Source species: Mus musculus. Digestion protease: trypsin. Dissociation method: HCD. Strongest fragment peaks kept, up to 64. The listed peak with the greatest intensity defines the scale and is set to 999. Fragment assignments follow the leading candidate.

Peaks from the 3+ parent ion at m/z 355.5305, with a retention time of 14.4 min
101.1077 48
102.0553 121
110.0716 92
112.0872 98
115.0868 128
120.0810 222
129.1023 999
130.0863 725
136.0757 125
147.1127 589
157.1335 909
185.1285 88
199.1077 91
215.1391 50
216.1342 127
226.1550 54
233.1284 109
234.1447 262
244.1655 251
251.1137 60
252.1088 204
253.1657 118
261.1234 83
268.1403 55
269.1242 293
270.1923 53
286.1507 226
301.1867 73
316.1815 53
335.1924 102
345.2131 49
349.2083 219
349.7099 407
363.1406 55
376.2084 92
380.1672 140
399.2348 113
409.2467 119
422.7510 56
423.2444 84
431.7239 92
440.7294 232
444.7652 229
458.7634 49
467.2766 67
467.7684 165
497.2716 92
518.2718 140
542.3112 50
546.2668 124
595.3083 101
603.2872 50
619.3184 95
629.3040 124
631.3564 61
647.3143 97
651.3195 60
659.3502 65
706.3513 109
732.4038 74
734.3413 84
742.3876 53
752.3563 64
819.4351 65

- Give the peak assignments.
  147.1127 → y1
234.1447 → y2
335.1924 → y3
595.3083 → y5
376.2084 → y6++
440.7294 → y7++
497.2716 → y8++
185.1285 → b2
129.1023 → y1-H2O
130.0863 → y1-NH3
216.1342 → y2-H2O
431.7239 → y7-H2O++
157.1335 → a2
399.2348 → internal LER
518.2718 → internal RPYT
546.2668 → internal ERPY
101.1077 → immonium K
102.0553 → immonium E
112.0872 → immonium R-NH3
136.0757 → immonium Y

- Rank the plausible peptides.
  1. ALERPYTSK | firm